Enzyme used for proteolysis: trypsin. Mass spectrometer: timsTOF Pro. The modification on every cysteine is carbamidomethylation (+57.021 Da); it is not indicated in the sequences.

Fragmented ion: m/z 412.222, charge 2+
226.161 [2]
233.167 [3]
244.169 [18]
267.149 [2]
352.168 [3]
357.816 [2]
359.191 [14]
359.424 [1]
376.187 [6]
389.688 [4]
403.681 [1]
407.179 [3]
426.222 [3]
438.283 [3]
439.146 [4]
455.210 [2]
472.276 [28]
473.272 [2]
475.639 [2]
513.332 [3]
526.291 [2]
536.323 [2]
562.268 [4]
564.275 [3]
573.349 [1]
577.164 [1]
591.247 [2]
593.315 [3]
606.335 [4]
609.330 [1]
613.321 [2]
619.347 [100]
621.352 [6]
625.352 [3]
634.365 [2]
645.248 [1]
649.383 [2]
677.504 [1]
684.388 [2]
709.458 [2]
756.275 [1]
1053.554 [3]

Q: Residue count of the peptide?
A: Number of residues: 7.

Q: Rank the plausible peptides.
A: GFFIDPK
Match confidence: 95%

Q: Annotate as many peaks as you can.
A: 244.169: y2+, 352.168: b3+, 359.191: y3+, 376.187: internal FID, 472.276: y4+, 562.268: b5-H2O+, 619.347: y5+

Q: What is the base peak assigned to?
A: The peak at m/z 619.347 comes from y5+, that is, the last 5 residues (FIDPK), charge 1+.

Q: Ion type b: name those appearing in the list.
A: b3.